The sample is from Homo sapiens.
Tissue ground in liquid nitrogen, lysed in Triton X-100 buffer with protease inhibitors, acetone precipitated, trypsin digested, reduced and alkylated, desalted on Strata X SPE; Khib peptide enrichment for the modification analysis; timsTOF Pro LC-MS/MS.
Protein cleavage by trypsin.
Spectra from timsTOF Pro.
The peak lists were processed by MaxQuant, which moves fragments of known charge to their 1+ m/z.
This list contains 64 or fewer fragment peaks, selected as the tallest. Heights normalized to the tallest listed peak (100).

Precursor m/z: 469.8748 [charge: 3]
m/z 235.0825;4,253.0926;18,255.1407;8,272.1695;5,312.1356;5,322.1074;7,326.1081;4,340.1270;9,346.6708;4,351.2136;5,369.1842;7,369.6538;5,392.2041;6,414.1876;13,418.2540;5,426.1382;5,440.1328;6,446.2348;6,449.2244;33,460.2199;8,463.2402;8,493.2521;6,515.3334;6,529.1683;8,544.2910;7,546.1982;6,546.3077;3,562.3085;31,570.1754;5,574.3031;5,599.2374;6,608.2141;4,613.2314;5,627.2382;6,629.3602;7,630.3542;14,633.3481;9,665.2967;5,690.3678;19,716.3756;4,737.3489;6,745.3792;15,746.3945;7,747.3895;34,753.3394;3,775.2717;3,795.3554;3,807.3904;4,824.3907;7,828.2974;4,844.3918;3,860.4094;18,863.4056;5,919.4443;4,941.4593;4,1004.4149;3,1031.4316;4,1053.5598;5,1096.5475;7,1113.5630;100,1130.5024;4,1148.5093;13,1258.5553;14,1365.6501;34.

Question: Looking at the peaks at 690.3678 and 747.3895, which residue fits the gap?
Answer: They sit 57.0217 apart, and that matches glycine (G) (residue mass 57.0215).

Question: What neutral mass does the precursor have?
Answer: 1406.603 Da, found by subtracting 1.00728 from the m/z and multiplying the difference by 3.

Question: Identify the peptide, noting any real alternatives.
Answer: MQGGDGDGGALGHHV (0.99)

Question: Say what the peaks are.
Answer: [(255.1407, "y2"), (392.2041, "y3"), (449.2244, "y4"), (460.2199, "y10(2+)"), (529.1683, "b6-NH3"), (546.1982, "b6"), (562.3085, "y5"), (633.3481, "y6"), (690.3678, "y7"), (747.3895, "y8"), (775.2717, "b9"), (828.2974, "b10-H2O"), (919.4443, "y10"), (1130.5024, "y13-H2O"), (1148.5093, "y13"), (1258.5553, "y14-H2O")]

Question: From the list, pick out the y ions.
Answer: y2, y3, y4, y5, y6, y7, y8, y10 and y13.

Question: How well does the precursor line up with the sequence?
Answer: Error +2.0 ppm vs. calculated m/z 469.8738.

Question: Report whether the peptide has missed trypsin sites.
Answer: There are none.